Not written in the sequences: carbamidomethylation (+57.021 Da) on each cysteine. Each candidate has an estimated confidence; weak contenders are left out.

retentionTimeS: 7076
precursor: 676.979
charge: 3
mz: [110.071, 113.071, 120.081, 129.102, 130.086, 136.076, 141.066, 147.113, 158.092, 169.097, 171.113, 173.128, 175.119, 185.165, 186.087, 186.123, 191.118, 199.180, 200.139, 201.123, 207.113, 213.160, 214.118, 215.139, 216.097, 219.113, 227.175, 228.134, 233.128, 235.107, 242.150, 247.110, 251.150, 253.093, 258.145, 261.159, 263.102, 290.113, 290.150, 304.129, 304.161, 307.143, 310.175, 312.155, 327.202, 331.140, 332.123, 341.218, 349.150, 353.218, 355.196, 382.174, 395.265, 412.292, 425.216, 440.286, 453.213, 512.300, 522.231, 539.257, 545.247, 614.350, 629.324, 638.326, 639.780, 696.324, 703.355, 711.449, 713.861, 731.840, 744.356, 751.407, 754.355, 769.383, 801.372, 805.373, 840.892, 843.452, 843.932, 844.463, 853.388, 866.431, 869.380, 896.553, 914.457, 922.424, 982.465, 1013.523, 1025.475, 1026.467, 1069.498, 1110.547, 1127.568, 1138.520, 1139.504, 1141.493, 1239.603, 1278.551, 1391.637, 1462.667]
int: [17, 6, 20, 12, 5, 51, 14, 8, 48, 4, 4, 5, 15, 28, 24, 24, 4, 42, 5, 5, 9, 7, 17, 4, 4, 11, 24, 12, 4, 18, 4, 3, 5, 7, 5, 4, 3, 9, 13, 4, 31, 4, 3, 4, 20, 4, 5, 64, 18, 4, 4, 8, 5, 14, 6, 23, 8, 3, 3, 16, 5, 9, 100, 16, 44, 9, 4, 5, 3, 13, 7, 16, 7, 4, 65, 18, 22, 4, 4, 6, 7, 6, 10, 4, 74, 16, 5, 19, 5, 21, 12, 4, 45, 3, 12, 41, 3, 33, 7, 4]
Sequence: NAYAFALHDCDIVNYSR (99%)
Molecular formula: C89H129N25O28S
Intensity explained: 37%
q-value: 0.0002
Order not shown by the fragments: N1-A2, Y15-S16
Assigned peaks: 110.07 -> immonium H; 120.08 -> immonium F; 136.08 -> immonium Y; 158.09 -> a2; 175.12 -> y1; 186.09 -> b2; 290.15 -> int(AFA); 327.20 -> int(IVN); 331.14 -> b3-H2O; 332.12 -> b3-NH3; 349.15 -> b3; 382.17 -> int(YAF); 425.22 -> y3; 453.21 -> int(AYAF); 522.23 -> y4-NH3; 539.26 -> y4; 638.33 -> y5; 639.78 -> y10^2; 696.32 -> y11^2; 731.84 -> y12^2; 751.41 -> y6; 805.37 -> y13^2; 840.89 -> y14^2; 866.43 -> y7; 922.42 -> y15^2; 1026.47 -> y8; 1141.49 -> y9; 1278.55 -> y10; 1391.64 -> y11; 1462.67 -> y12

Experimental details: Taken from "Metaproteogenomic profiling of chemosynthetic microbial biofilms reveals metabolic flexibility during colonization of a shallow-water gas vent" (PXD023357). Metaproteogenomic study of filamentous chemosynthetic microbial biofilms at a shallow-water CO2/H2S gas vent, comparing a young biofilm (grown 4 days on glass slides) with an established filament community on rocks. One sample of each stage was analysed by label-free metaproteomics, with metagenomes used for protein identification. Conditions of this sample: organism: microbial mat metagenome (Epsilon- and Gammaproteobacteria); material: filamentous microbial biofilm; setting: shallow-water marine gas vent, about 3 m depth; extract: total protein, Laemmli buffer and urea, in-gel trypsin digest; method: label-free nanoLC-MS/MS, C18, Q Exactive HF, data-dependent acquisition. Protein cleavage by trypsin.